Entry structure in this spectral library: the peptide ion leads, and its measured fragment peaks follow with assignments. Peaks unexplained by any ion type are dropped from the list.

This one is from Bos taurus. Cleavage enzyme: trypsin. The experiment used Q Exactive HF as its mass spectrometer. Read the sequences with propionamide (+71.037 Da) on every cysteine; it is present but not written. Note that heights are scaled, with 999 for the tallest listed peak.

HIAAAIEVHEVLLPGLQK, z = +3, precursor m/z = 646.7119
143.118; 112 "internal GL-CO"
147.113; 215 "y1+"
155.081; 102 "internal PG"
157.134; 62 "internal IA-CO"
171.113; 145 "internal GL"
185.128; 53 "internal IA"
185.165; 221 "internal VL-CO"
213.160; 68 "internal VL"
214.117; 84 "internal AAA"
223.155; 999 "a2+"
237.134; 49 "internal VH"
251.150; 678 "b2+"
256.165; 42 "internal IAA"
257.163; 95 "y2-H2O+"
258.145; 187 "y2-NH3+"
267.109; 88 "internal HE"
268.166; 104 "internal LPG"
275.171; 129 "y2+"
304.178; 102 "b3-H2O+"
314.168; 49 "internal AIE"
322.188; 70 "b3+"
327.204; 60 "internal IAAA"
366.178; 94 "internal EVH"
388.256; 46 "y3+"
393.226; 45 "b4+"
396.224; 146 "internal PGLQ"
464.261; 120 "b5+"
471.762; 186 "b9++"
479.259; 46 "internal IEVH"
525.309; 57 "y5-NH3+"
536.282; 368 "b10++"
542.329; 805 "y5+"
567.343; 123 "y10++"
577.345; 74 "b6+"
585.815; 255 "b11++"
616.872; 53 "y11++"
617.373; 69 "y11++ isotope"
642.362; 260 "b12++"
655.413; 166 "y6+"
698.899; 72 "b13++"
706.388; 226 "b7+"
768.498; 132 "y7+"
805.458; 209 "b8+"
808.967; 50 "y15++"
844.496; 176 "y16++"
867.565; 200 "y8+"
901.026; 70 "y17++"
996.609; 210 "y9+"
1133.665; 151 "y10+"
1232.736; 50 "y11+"
1283.705; 51 "b12+"
Confidence: 0.99

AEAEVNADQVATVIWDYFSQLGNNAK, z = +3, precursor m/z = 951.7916
201.087; 668 "b2+"
201.123; 202 "y2-NH3+"
218.150; 251 "y2+"
228.135; 133 "internal QV"
229.119; 101 "internal EV"
244.091; 95 "internal DQ"
272.124; 251 "b3+"
300.156; 121 "y6-NH3++"
302.114; 242 "internal WD"
311.139; 124 "internal YF"
315.168; 121 "y3-NH3+"
332.193; 233 "y3+"
400.180; 109 "internal VNAD"
401.169; 298 "b4+"
415.198; 226 "internal IWD"
446.236; 336 "y4+"
500.234; 307 "b5+"
503.258; 999 "y5+"
597.259; 135 "b6-NH3+"
616.342; 607 "y6+"
685.314; 127 "b7+"
727.377; 228 "y7-NH3+"
744.403; 230 "y7+"
813.422; 118 "y8-H2O+"
814.403; 212 "y8-NH3+"
831.432; 843 "y8+"
928.403; 309 "b9+"
961.469; 166 "y9-NH3+"
978.502; 741 "y9+"
1027.476; 334 "b10+"
1081.498; 150 "b11-NH3+"
1141.564; 551 "y10+"
1181.548; 394 "b12-H2O+"
1199.575; 154 "b12+"
1256.599; 617 "y11+"
1280.618; 156 "b13-H2O+"
1298.633; 180 "b13+"
1425.640; 149 "y12-NH3+"
1442.678; 726 "y12+"
1555.752; 402 "y13+"
Confidence: 0.99

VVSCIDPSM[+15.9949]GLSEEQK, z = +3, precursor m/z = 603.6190
129.102; 279 "y1-H2O+"
130.086; 138 "y1-NH3+"
147.113; 289 "y1+"
171.149; 999 "a2+"
199.145; 466 "b2+"
257.161; 55 "y2-H2O+"
258.145; 167 "y2-NH3+"
275.171; 141 "y2+"
403.163; 178 "internal CID"
442.208; 68 "b4-H2O+"
460.220; 81 "b4+"
469.219; 81 "y8++"
490.194; 255 "internal SCID"
533.258; 70 "y4+"
561.265; 243 "y10++"
620.288; 792 "y5+"
688.332; 215 "b6+"
733.367; 93 "y6+"
773.365; 164 "y7-NH3+"
790.393; 669 "y7+"
854.409; 104 "b8-H2O+"
873.428; 160 "y8-CH4SO+"
937.430; 160 "y8+"
1024.451; 88 "y9+"
1121.512; 210 "y10+"
1236.539; 95 "y11+"
Confidence: 0.99

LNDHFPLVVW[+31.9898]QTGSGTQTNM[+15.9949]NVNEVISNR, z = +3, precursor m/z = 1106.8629
289.161; 75 "y2+"
359.170; 76 "y3-NH3+"
376.193; 999 "y3+"
480.221; 74 "b4+"
489.277; 679 "y4+"
588.345; 294 "y5+"
599.290; 126 "a5+"
627.288; 394 "b5+"
717.388; 225 "y6+"
724.347; 72 "b6+"
831.433; 635 "y7+"
837.416; 193 "b7+"
930.497; 129 "y8+"
936.494; 369 "b8+"
1035.568; 364 "b9+"
1044.536; 308 "y9+"
1253.636; 113 "b10+"
1305.616; 172 "y11+"
1381.683; 104 "b11+"
1406.662; 250 "y12+"
1482.740; 103 "b12+"
1635.790; 96 "y14+"
Confidence: 0.90